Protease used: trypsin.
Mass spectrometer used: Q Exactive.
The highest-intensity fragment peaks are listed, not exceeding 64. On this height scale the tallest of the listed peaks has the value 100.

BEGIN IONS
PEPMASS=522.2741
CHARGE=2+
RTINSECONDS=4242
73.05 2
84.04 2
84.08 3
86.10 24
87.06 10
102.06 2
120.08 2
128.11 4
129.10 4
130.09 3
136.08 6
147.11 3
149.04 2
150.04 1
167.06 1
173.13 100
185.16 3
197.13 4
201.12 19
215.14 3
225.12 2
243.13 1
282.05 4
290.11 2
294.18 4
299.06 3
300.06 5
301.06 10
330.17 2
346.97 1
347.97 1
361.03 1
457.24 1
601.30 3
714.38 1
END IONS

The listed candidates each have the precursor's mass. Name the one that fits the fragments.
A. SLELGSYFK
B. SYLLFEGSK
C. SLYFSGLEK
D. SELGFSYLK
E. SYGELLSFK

SLELGSYFK (A). Matching the b and y ions to the spectrum gives 7 for A, 1 for B, 2 for C, 3 for D and 2 for E.

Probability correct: 0.99
Fragment matches: 84.04 is immonium E-H2O, 84.08 is immonium K-NH3, 86.10 is immonium L/I, 102.06 is immonium E, 120.08 is immonium F, 129.10 is y1-H2O, 130.09 is y1-NH3, 136.08 is immonium Y, 147.11 is y1, 173.13 is a2, 201.12 is b2, 215.14 is int LE-CO, 225.12 is int LE-H2O, 243.13 is int LE, 294.18 is y2, 330.17 is b3, 457.24 is y3, 601.30 is y5, 714.38 is y6